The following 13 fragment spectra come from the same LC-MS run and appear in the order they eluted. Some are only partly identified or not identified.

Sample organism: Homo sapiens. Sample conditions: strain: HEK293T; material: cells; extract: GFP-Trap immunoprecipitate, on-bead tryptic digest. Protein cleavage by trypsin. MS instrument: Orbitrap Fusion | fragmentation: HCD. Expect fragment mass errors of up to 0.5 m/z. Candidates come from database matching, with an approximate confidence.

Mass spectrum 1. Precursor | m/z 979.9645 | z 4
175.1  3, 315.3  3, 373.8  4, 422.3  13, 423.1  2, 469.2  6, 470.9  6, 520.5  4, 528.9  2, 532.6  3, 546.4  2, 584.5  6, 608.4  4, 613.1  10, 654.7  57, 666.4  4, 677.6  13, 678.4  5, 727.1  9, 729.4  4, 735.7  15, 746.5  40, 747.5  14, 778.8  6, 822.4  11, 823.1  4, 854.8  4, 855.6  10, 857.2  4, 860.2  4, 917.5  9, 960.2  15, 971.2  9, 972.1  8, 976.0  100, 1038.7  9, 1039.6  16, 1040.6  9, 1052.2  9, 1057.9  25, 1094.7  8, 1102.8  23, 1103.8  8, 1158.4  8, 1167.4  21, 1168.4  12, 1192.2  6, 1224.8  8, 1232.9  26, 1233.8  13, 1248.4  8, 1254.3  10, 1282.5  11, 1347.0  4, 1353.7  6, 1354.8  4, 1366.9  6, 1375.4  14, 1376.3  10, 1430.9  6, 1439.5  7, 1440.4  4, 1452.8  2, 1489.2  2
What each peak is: 175.1 = y(1) +R, 469.2 = y(3) +MY, 532.6 = y(8)^2, 654.7 = y(17)^3, 1102.8 = y(20)^2 +GAD, 735.7 = y(20)^3, 1232.9 = y(22)^2 +ME, 822.4 = y(22)^3, 1282.5 = y(23)^2 +V, 855.6 = y(23)^3, 1375.4 = y(25)^2 +GE, 917.5 = y(25)^3, 960.2 = y(26)^3 +Q, 1489.2 = y(27)^2 +V, 1057.9 = y(29)^3 +PP, 1254.3 = y(34)^3, 746.5 = b(6), 373.8 = b(6)^2, 422.3 = b(7)^2 +P, 470.9 = b(8)^2 +P, 1039.6 = b(9) +V, 520.5 = b(9)^2, 584.5 = b(10)^2 +Q, 613.1 = b(11)^2 +G, 1353.7 = b(12) +E, 677.6 = b(12)^2, 1452.8 = b(13) +V, 727.1 = b(13)^2, 857.2 = b(15)^2 +ME, 1192.2 = b(23)^2, 1366.9 = y(25)-H2O^2, 729.4 = b(6)-NH3, 1167.4 = y(21)^2 or b(10), 747.5 = b(6) isotope, 1040.6 = b(9) isotope, 1354.8 = b(12) isotope
Call: RPQYSNPPVQGEVMEGADNQGAGEQGR(+0.98)PVRQNMYR
Estimated probability: 0.35
Alternatives: RPQYSNPPVQGEVMEGADNQGAGEQGRPVRQN(+0.98)MYR (0.20); RPQYSNPPVQGEVMEGADNQGAGEQGRPVR(+0.98)QNMYR (0.10); RPQYSNPPVQGEVMEGADNQGAGEQGRPVRQNMYR via the M+1 peak (0.10); none of these (0.25)

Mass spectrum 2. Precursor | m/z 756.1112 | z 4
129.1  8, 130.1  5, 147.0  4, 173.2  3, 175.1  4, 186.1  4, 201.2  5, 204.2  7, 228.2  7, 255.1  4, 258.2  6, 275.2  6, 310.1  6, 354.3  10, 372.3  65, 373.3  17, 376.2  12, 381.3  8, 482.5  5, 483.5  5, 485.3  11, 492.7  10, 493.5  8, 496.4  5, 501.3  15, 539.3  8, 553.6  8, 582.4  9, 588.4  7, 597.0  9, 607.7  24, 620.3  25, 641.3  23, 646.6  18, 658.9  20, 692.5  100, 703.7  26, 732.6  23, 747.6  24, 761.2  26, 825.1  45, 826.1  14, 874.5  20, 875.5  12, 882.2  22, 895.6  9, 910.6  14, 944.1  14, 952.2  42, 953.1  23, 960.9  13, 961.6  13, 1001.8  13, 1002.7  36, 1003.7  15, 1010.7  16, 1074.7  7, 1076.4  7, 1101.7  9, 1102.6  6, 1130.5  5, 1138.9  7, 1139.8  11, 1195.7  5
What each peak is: 147.0 = y(1) +K, 204.2 = y(2) +G, 275.2 = y(3) +A, 372.3 = y(4) +P, 485.3 = y(5) +I, 874.5 = y(8) +EIM(+15.99), 1002.7 = y(9) +Q, 1101.7 = y(10) +V, 496.4 = b(10)^2, 646.6 = b(13)^2 +DNA, 703.7 = b(14)^2 +N(+0.98), 732.6 = b(15)^2 +G, 761.2 = b(16)^2 +G, 825.1 = b(17)^2 +Q, 882.2 = b(18)^2 +N, 910.6 = b(19)^2 +G, 607.7 = b(19)^3, 960.9 = b(20)^2 +T, 641.3 = b(20)^3, 1010.7 = b(21)^2 +V, 1074.7 = b(22)^2 +Q, 1138.9 = b(23)^2 +E, 1195.7 = b(24)^2 +I, 129.1 = y(1)-H2O, 258.2 = y(3)-NH3, 310.1 = b(4)-H2O, 952.2 = b(20)-H2O^2, 1001.8 = b(21)-H2O^2, 354.3 = y(4)-H2O or b(8)^2, 373.3 = y(4) isotope, 875.5 = y(8) isotope, 1003.7 = y(9) isotope, 1102.6 = y(10) isotope
Call: GRGGPPGQFHDNAN(+0.98)GGQNGTVQEIM(+15.99)IPAGK
Estimated probability: 0.75
Alternatives: GRGGPPGQFHDN(+0.98)ANGGQNGTVQEIM(+15.99)IPAGK (0.20)

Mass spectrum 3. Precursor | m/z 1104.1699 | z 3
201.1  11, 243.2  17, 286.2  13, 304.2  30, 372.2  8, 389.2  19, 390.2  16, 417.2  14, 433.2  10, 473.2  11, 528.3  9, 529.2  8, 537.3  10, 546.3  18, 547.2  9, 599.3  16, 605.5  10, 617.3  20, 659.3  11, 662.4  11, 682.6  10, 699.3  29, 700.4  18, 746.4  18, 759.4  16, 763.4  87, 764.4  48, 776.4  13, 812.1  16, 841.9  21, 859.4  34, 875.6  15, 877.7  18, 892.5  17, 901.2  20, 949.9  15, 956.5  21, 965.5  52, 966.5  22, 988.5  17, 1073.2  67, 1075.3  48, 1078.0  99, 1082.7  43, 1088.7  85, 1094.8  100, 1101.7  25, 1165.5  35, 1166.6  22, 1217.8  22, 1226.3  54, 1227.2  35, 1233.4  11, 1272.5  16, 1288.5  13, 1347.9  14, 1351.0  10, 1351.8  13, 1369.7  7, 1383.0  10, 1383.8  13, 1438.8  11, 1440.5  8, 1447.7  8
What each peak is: 390.2 = y(3) +ENK, 537.3 = y(4) +M(+15.99), 763.4 = y(6) +PE, 965.5 = y(8) +SD, 1165.5 = y(10) +TV, 1226.3 = y(22)^2, 1383.0 = y(25)^2 +ANQ, 304.2 = b(3) +TSD, 417.2 = b(4) +I, 546.3 = b(5) +E, 617.3 = b(6) +A, 859.4 = b(8) +NQ, 956.5 = b(9) +P, 1073.2 = b(20)^2, 243.2 = y(2)-H2O, 372.2 = y(3)-H2O, 746.4 = y(6)-NH3, 286.2 = b(3)-H2O, 528.3 = b(5)-H2O, 599.3 = b(6)-H2O, 389.2 = a(4), 1438.8 = y(13) or y(26)-NH3^2, 764.4 = y(6) isotope, 966.5 = y(8) isotope, 1166.6 = y(10) isotope
Call: TSDIEANQPLETNKENSSSVTVSDPEM(+15.99)ENK via the M+1 peak
Estimated probability: 0.85
Alternatives: none of these (0.15)
Monoisotopic mass: 3308.4838 Da
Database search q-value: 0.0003

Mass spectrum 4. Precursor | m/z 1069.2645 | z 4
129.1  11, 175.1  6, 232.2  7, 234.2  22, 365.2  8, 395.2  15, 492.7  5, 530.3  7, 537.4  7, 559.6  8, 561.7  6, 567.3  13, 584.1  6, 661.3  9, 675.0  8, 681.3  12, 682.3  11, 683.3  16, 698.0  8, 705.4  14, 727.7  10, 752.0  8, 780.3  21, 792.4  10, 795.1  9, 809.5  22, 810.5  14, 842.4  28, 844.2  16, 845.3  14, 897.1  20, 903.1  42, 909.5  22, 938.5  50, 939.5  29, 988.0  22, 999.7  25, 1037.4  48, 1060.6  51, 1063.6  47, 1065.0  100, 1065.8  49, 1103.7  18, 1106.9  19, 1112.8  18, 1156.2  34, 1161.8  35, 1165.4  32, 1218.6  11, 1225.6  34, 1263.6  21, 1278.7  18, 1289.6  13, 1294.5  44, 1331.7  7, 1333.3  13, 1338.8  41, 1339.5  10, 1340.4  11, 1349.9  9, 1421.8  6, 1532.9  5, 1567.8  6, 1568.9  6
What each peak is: 175.1 = y(1) +R, 232.2 = y(2) +G, 395.2 = y(3) +Y, 567.3 = y(5) +GD, 681.3 = y(6) +N, 809.5 = y(7) +Q, 938.5 = y(8) +E, 1037.4 = y(9) +V, 1278.7 = y(11) +LQ, 1567.8 = y(14) +TST, 1294.5 = y(22)^2, 1063.6 = b(9), 1263.6 = b(11) +TV, 1421.8 = b(13) +TG, 780.3 = b(14)^2 +H, 844.2 = b(15)^2 +Q, 1289.6 = b(22)^2, 903.1 = b(23)^3 +E, 1112.8 = b(29)^3, 792.4 = y(7)-NH3, 234.2 = a(2), 1165.4 = y(10) or y(20)^2, 810.5 = y(7) isotope, 939.5 = y(8) isotope, 1568.9 = y(14) isotope
Call: NFPAERHNPTVTGHQEQTYLQKETSTLQVEQNGDYGR via the M+1 peak
Estimated probability: 0.45
Alternatives: NFPAERHN(+0.98)PTVTGHQEQTYLQKETSTLQVEQNGDYGR (0.25); N(+0.98)FPAERHNPTVTGHQEQTYLQKETSTLQVEQNGDYGR (0.20)

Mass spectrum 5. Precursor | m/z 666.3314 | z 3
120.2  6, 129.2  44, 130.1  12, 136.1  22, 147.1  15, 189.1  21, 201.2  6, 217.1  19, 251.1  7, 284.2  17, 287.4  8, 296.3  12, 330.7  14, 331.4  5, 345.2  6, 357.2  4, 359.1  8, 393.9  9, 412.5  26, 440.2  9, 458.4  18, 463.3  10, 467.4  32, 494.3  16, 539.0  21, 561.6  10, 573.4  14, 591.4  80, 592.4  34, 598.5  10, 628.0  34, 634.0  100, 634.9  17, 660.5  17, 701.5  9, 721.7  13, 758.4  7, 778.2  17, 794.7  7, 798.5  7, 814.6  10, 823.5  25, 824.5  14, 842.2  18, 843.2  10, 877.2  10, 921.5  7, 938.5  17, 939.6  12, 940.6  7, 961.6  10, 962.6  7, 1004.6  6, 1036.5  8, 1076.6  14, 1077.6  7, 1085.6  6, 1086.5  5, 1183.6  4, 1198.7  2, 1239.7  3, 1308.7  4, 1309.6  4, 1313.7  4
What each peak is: 147.1 = y(1) +K, 284.2 = y(2) +H, 494.3 = y(4) +PL, 591.4 = y(5) +P, 296.3 = y(5)^2, 758.4 = y(6) +S(+79.97), 921.5 = y(7) +Y, 1036.5 = y(8) +D, 1183.6 = y(9) +F, 217.1 = b(2) +SE, 345.2 = b(3) +K, 701.5 = b(6) +LKD, 814.6 = b(7) +L, 961.6 = b(8) +F, 1076.6 = b(9) +D, 539.0 = b(9)^2, 1239.7 = b(10) +Y, 129.2 = y(1)-H2O, 573.4 = y(5)-H2O, 823.5 = y(7)-H3PO4, 412.5 = y(7)-H3PO4^2, 938.5 = y(8)-H3PO4, 1085.6 = y(9)-H3PO4, 1198.7 = y(10)-H3PO4, 1313.7 = y(11)-H3PO4, 721.7 = y(12)-H3PO4^2, 778.2 = y(13)-H3PO4^2, 842.2 = y(14)-H3PO4^2, 440.2 = b(4)-H2O, 1308.7 = b(11)-H3PO4, 877.2 = b(15)-H3PO4^2, 189.1 = a(2), 634.0 = precursor-H3PO4^3, 120.2 = Imm-F, 136.1 = Imm-Y, 824.5 = y(7)-H3PO4 isotope, 939.6 = y(8)-H3PO4 isotope, 962.6 = b(8) isotope, 1077.6 = b(9) isotope, 1086.5 = y(9)-H3PO4 isotope, 1309.6 = b(11)-H3PO4 isotope
Call: SEKLKDLFDYS(+79.97)PPLHK
Estimated probability: 0.99
Monoisotopic mass: 1995.9707 Da
Precursor mass error: +0.8 ppm
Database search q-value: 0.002

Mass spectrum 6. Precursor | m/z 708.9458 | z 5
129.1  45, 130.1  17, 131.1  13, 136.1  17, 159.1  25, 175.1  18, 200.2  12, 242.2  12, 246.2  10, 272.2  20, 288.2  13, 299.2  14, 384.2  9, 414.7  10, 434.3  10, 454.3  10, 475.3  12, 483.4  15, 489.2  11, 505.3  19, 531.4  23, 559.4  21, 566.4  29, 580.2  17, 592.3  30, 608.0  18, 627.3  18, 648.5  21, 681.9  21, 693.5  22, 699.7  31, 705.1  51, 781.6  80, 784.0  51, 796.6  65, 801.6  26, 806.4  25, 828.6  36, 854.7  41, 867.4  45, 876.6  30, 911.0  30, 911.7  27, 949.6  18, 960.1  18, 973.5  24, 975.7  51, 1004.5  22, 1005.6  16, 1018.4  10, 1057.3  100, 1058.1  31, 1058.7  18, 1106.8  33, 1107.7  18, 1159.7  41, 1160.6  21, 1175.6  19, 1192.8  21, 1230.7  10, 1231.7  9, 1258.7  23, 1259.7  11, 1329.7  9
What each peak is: 175.1 = y(1) +R, 949.6 = y(8), 475.3 = y(8)^2, 681.9 = y(11)^2 +KER, 854.7 = y(14)^2 +DTE, 911.0 = y(15)^2 +L, 975.7 = y(16)^2 +E, 1057.3 = y(17)^2 +Y, 1106.8 = y(18)^2 +V, 1192.8 = y(20)^2 +TA, 159.1 = b(2) +SA, 384.2 = b(4) +KP, 483.4 = b(5) +V, 242.2 = b(5)^2, 434.3 = y(3)-NH3, 136.1 = Imm-Y
Call: SAKPVGPEDM(+15.99)GATAVYELDTEKERDAQAIFER via the M+1 peak
Estimated probability: 0.90
Monoisotopic mass: 3538.6886 Da
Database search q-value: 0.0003

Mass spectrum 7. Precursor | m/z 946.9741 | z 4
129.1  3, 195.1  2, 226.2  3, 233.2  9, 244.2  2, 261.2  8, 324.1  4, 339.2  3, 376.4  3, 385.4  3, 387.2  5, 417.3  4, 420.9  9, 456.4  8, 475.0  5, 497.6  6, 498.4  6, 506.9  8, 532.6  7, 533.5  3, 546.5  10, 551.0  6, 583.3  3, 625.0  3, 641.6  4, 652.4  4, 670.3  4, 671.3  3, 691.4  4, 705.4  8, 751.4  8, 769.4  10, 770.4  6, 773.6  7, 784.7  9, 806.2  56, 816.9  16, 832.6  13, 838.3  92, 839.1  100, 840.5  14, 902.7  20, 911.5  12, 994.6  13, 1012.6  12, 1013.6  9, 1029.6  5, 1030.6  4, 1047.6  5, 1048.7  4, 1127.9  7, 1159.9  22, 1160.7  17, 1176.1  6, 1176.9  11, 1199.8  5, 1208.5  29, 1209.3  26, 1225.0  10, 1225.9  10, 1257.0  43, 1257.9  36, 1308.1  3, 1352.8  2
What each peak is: 705.4 = y(6), 417.3 = y(7)^2 +K, 475.0 = y(8)^2 +D, 806.2 = y(25)^3, 1257.0 = y(26)^2 +P, 838.3 = y(26)^3, 261.2 = b(2) +IF, 1029.6 = b(10), 129.1 = y(1)-H2O, 233.2 = a(2), 1159.9 = y(24)^2 or b(25)^2, 1208.5 = y(25)^2 or b(26)-H2O^2
Call: IFPPETSASVAATPPPSTASAPAAVNSSASADKPLSNM(+15.99)K via the M+1 peak
Estimated probability: 0.40
Alternatives: IFPPETSASVAATPPPSTASAPAAVN(+0.98)SSASADKPLSNM(+15.99)K (0.10); none of these (0.50)

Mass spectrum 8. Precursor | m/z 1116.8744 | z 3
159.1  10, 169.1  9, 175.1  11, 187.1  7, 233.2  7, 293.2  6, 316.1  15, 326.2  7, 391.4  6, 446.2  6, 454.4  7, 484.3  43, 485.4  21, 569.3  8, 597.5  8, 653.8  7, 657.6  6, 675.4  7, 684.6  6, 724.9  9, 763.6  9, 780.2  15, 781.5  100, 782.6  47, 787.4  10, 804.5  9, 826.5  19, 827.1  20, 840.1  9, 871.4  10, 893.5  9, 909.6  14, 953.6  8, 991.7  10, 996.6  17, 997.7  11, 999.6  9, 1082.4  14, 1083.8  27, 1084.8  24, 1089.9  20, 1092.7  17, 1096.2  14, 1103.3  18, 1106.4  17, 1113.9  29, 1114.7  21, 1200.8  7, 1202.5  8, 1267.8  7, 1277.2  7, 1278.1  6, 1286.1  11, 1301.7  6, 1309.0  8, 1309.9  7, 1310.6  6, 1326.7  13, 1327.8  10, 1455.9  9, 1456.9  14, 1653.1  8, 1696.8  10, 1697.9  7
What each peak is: 175.1 = y(1) +R, 484.3 = y(4) +PLV, 597.5 = y(5) +L, 684.6 = y(6) +S, 781.5 = y(7) +P, 391.4 = y(7)^2, 909.6 = y(8) +Q, 996.6 = y(9) +S, 1326.7 = y(12) +QDS, 1455.9 = y(13) +E, 826.5 = y(15)^2 +PV, 187.1 = b(2) +SV, 316.1 = b(3) +E, 780.2 = b(7), 893.5 = b(8) +L, 1696.8 = b(16), 763.6 = y(7)-H2O, 169.1 = b(2)-H2O, 840.1 = b(16)-H2O^2, 159.1 = a(2), 782.6 = y(7) isotope, 997.7 = y(9) isotope, 1327.8 = y(12) isotope, 1697.9 = b(16) isotope
Call: SVEYEGDLKSGTAETEPVEQDSSQPSLPLVR via the M+1 peak
Estimated probability: 0.80
Alternatives: SVEYEGDLKSGTAETEPVEQ(+0.98)DSSQPSLPLVR (0.15)

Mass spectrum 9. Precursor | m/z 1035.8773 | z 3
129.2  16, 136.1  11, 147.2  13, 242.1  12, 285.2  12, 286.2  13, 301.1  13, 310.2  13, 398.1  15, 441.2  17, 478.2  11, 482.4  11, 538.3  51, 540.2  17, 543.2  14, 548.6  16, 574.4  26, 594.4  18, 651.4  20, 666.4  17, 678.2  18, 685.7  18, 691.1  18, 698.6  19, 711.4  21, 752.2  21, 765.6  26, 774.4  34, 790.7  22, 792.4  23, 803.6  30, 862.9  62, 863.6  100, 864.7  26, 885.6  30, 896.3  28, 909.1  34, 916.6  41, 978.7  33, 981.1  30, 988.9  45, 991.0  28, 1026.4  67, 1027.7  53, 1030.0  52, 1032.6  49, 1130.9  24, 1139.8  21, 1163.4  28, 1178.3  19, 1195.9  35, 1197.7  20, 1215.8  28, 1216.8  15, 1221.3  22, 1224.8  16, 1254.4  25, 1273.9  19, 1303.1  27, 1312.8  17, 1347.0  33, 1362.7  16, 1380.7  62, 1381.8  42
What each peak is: 147.2 = y(1) +K, 803.6 = y(7), 916.6 = y(8) +I, 862.9 = y(16)^2, 1195.9 = y(23)^2, 1303.1 = y(25)^2 +TL, 286.2 = b(3) +GDL, 1380.7 = b(14), 691.1 = b(14)^2, 129.2 = y(1)-H2O, 1362.7 = b(14)-H2O, 574.4 = y(5) or a(6), 1030.0 = precursor-H2O^3, 1381.8 = b(14) isotope
Call: GDLQSTLLEGHGTAPPDLDLSAINDKSIVK via the M+1 peak
Estimated probability: 0.90
Monoisotopic mass: 3103.6037 Da
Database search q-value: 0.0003

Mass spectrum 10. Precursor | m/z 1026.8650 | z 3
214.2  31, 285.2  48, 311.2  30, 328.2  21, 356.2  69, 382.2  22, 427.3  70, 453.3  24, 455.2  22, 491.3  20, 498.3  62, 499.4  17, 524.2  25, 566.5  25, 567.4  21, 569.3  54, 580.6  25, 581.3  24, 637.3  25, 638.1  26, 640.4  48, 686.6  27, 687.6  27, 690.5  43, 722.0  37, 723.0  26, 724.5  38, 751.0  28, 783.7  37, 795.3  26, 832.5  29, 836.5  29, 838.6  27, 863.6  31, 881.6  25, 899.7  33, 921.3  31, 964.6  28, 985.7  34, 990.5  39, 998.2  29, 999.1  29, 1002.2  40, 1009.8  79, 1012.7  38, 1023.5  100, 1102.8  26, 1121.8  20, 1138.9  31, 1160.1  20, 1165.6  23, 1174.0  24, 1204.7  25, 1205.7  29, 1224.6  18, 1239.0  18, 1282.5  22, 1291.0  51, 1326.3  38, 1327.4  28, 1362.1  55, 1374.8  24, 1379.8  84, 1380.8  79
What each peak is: 1379.8 = y(13), 690.5 = y(13)^2, 1102.8 = y(22)^2, 1174.0 = y(24)^2 +AA, 1291.0 = y(26)^2 +SF, 1326.3 = y(27)^2 +A, 1362.1 = y(28)^2 +A, 214.2 = b(3) +AAA, 285.2 = b(4) +A, 356.2 = b(5) +A, 427.3 = b(6) +A, 498.3 = b(7) +A, 566.5 = b(13)^2, 499.4 = b(7) isotope, 1380.8 = y(13) isotope
Call: AAAAAAASFAAEQAGAAALLPLGAAADHHSLYK via the M+1 peak
Estimated probability: 0.85
Alternatives: none of these (0.15)
Monoisotopic mass: 3076.5730 Da
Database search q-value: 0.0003

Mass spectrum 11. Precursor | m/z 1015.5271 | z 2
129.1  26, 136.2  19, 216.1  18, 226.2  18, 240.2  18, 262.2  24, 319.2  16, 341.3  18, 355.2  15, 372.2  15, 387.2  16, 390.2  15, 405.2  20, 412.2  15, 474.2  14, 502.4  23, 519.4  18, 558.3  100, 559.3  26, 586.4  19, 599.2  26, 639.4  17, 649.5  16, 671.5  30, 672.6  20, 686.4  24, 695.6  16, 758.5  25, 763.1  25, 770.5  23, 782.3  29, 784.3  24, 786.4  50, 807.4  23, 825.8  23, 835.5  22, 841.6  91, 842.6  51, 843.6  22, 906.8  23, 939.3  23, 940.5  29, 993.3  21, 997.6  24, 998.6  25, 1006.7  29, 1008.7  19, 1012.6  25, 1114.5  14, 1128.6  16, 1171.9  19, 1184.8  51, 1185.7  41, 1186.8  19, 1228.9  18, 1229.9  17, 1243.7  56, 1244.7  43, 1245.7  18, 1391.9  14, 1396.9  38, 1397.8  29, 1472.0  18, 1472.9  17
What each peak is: 558.3 = y(5), 671.5 = y(6) +L, 1243.7 = y(11), 405.2 = b(3) +KEF, 639.4 = b(5) +SF, 786.4 = b(6) +F, 1472.0 = b(12), 129.1 = y(1)-H2O, 240.2 = b(2)-H2O, 387.2 = b(3)-H2O, 474.2 = b(4)-H2O, 758.5 = a(6), 559.3 = y(5) isotope, 1244.7 = y(11) isotope, 1472.9 = b(12) isotope
Call: KEFSFFPQSFILPQDAK via the M+1 peak
Estimated probability: 0.90
Monoisotopic mass: 2028.0357 Da
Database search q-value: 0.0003

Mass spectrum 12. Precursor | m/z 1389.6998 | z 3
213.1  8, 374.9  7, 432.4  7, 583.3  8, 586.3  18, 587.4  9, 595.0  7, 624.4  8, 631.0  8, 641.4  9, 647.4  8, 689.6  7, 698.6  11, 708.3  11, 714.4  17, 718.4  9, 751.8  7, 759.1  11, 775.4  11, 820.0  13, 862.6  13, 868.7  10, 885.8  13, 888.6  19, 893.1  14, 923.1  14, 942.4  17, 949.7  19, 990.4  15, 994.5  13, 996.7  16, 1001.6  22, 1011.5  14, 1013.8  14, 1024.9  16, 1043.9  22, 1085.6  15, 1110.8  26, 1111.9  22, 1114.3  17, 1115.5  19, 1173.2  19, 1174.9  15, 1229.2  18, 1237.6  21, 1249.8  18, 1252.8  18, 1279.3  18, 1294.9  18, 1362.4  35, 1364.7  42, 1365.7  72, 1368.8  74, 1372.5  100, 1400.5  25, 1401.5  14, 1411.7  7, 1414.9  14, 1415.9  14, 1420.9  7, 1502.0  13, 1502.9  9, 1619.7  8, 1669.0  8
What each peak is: 432.4 = y(3) +EQR, 775.4 = y(7), 888.6 = y(8) +L, 1001.6 = y(9) +L, 708.3 = y(13)^2, 949.7 = y(18)^2, 1013.8 = y(19)^2 +Q, 1619.7 = y(29)^2, 374.9 = b(4), 647.4 = b(7) +SQG, 1085.6 = y(10)-NH3, 718.4 = y(6) or b(8)
Call: ADTSSQGALVFLSKDYEIESQNPLASPTN(+0.98)TLLGSAKEQR
Estimated probability: 0.60
Alternatives: ADTSSQGALVFLSKDYEIESQN(+0.98)PLASPTNTLLGSAKEQR (0.05); ADTSSQGALVFLSKDYEIESQ(+0.98)NPLASPTNTLLGSAKEQR (0.05); ADTSSQGALVFLSKDYEIESQNPLASPTNTLLGSAKEQR via the M+1 peak (0.05); none of these (0.25)

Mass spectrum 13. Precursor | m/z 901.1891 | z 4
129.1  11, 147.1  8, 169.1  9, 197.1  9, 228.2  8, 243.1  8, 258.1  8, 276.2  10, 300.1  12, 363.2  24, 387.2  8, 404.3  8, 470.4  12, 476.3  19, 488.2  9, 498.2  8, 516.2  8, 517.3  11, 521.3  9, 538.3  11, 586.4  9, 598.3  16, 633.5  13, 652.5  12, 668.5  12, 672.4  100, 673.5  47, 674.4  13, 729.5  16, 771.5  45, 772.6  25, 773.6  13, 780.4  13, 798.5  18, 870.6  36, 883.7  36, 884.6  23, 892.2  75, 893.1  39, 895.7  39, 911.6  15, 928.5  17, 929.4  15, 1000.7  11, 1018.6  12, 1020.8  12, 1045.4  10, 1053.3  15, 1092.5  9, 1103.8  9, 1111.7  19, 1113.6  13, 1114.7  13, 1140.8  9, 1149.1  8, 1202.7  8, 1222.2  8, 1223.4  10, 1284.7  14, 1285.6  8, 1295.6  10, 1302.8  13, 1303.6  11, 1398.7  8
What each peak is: 147.1 = y(1) +K, 276.2 = y(2) +E, 363.2 = y(3) +S, 476.3 = y(4) +L, 672.4 = y(6) +PV, 771.5 = y(7) +V, 870.6 = y(8) +V, 1113.6 = y(10) +NE, 892.2 = y(17)^2, 300.1 = b(3) +NGQ, 516.2 = b(5) +ES, 928.5 = b(9), 129.1 = y(1)-H2O, 258.1 = y(2)-H2O, 498.2 = b(5)-H2O, 1398.7 = b(14)-NH3, 488.2 = a(5), 673.5 = y(6) isotope, 772.6 = y(7) isotope
Call: NGQESGLEIGTDTIQFGAPASNGNENEVVPVLSEK via the M+1 peak
Estimated probability: 0.85
Alternatives: none of these (0.15)
Monoisotopic mass: 3599.7227 Da
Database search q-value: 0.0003